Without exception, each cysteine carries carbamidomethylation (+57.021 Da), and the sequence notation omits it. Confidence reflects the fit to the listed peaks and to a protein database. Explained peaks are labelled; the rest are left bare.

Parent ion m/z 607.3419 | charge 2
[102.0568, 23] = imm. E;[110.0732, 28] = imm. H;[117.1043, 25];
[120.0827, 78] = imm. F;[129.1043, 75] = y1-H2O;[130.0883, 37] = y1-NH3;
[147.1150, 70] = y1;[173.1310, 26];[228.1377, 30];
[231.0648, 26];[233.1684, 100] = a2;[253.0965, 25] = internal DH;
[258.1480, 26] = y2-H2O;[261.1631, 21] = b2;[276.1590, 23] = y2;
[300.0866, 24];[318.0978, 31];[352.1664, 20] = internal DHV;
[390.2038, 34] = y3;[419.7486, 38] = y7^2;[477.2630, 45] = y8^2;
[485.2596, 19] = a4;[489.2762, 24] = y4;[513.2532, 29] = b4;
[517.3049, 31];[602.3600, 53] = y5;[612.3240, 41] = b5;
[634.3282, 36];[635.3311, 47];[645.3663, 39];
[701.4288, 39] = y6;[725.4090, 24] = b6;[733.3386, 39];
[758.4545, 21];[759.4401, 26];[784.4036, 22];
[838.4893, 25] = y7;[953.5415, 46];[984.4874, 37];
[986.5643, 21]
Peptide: FIDHVLVNEK - very high, 99%
PTMs: none
Formula: C56H88N14O16
Calculated mass: 1212.6503 Da
Backbone bonds with an ion: 8 of 9
Taxon: Brochothrix thermosphacta

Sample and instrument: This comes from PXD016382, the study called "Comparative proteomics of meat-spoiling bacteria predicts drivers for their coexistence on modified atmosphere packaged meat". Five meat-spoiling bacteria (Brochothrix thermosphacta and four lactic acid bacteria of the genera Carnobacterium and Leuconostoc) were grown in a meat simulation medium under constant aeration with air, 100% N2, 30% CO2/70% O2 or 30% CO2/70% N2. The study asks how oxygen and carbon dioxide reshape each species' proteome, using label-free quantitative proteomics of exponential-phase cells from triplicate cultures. Digestion protease: trypsin. Instrument = Q Exactive HF-X; fragmentation = HCD.